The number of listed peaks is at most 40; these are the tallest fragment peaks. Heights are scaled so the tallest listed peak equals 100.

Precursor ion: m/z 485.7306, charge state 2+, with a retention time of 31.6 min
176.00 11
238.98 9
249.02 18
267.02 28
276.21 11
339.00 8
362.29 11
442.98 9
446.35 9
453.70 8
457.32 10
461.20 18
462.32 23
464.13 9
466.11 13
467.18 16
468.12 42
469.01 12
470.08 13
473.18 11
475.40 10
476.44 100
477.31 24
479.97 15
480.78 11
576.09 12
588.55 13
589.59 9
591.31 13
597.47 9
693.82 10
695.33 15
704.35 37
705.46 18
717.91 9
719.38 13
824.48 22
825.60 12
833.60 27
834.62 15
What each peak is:
276.21  y_2 +EK
462.32  y_3 +W
591.31  y_4 +E
704.35  y_5 +I
833.60  y_6 +E
267.02  b_2 +HE
695.33  b_5 +IEW
824.48  b_6 +E
249.02  b_2-H2O
362.29  b_3-H2O
476.44  parent-H2O++
705.46  y_5 M+1
825.60  b_6 M+1
834.62  y_6 M+1
Likeliest peptide: HEIEWEK
How sure: 99%
Mods: none; Molecular formula: C44H63N11O14; Monoisotopic mass: 969.4556 Da; Precursor mass error: -9.2 ppm; Explained intensity: 51%; Backbone bonds with an ion: 6 of 6; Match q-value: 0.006; Protein match: Zinc finger BED domain-containing protein 5 (ZBED5, Q49AG3); Position in protein: 331-337; Precursor neutral mass: 969.447 Da; Order not shown by the fragments: none

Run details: The material is from Homo sapiens. Proteins were cut into peptides with trypsin. These are CID spectra acquired on LTQ Orbitrap Velos. MS2 resolution: low (0.5 m/z tolerance).